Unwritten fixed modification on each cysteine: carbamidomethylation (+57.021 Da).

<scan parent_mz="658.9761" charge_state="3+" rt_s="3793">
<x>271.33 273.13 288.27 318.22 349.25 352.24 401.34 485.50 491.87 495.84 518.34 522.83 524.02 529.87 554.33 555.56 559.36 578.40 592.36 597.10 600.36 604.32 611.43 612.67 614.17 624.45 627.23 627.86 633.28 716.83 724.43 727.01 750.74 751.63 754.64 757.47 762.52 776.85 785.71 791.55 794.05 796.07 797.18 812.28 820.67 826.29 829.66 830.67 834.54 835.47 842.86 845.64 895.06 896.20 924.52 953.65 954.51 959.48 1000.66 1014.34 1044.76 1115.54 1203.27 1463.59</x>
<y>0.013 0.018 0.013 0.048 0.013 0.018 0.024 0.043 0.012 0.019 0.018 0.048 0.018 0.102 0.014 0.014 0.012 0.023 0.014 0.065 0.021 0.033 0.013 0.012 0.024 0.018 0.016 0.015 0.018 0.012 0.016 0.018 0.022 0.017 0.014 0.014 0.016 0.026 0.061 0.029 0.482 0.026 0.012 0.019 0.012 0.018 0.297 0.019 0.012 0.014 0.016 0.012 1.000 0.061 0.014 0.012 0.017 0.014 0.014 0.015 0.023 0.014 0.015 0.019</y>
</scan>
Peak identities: 794.05 (y15++); 529.87 (y15+++); 829.66 (y16++ +A); 895.06 (y17++ +M); 597.10 (y17+++); 318.22 (b3+ +SVM)
Proposed sequence: SVMAPFTMTIDAHTNGN[Ammonia-loss]GK (25%); or SVMAPFTMTIDAHTN[Ammonia-loss]GNGK (10%)
Precursor neutral mass: 1973.906 Da

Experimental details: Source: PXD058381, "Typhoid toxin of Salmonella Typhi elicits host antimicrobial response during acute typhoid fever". The sample analysed here came from Homo sapiens. Digestion of the proteins employed trypsin. Instrument: LTQ Orbitrap Elite (fragmentation by CID). Low-resolution MS/MS; allow 0.5 m/z on fragment masses.